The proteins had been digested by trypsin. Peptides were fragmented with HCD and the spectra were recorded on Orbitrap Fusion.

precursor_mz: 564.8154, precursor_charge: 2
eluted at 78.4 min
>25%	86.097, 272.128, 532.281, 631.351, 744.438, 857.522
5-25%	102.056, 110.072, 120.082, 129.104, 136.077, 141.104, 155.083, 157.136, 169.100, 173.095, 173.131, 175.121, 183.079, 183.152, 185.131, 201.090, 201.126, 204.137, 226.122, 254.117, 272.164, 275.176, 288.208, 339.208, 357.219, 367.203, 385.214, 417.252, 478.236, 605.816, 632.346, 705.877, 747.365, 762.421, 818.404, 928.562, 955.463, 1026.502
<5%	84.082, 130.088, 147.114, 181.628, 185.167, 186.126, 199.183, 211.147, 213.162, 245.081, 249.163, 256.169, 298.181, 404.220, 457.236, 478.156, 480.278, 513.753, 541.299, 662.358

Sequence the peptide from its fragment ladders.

The precursor has m/z 564.8154 and charge 2+, which gives a neutral mass of 1127.616 Da.

y ions, from the C-terminus, starting at water plus a proton (19.018):
y1 175.121: +156.103 = R
y2 288.208: +113.087 = L/I
y3 417.252: +129.044 = E
y4 532.281: +115.029 = D
y5 631.351: +99.070 = V
y6 744.438: +113.087 = L/I
y7 857.522: +113.084 = L/I
y8 928.562: +71.040 = A
Remainder from the last y ion to MH+: 200.06 = tentatively A + E, or C + P, order unknown

Reading from the N-terminal end, the b series starts at a proton (1.007):
b2 201.090: +200.083 = tentatively A + E, order unknown
b3 272.128: +71.038 = A
b4 385.214: +113.086 = L/I

So far the sequence reads [200.083]ALLVDELR, with masses in place of the unread parts. Any L could be I.

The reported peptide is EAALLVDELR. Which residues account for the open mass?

200.083: EA, 200.080 by calculation
Whole peptide: calculated 1127.619 Da, measured 1127.616.

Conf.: firm, 99%
Fragment annotation: {"imm. L/I": 86.097, "a1": 102.056, "internal-AL-28": 157.136, "a2": 173.095, "y1": 175.121, "b2-18": 183.079, "internal-AL": 185.131, "internal-LV-28": 185.167, "b2": 201.090, "internal-LV": 213.162, "internal-DE": 245.081, "b3-18": 254.117, "internal-AAL": 256.169, "b3": 272.128, "y2": 288.208, "a4": 357.219, "b4-18": 367.203, "b4": 385.214, "y3": 417.252, "internal-LVDE": 457.236, "y4": 532.281, "y5": 631.351, "y6": 744.438, "y7": 857.522, "y8": 928.562}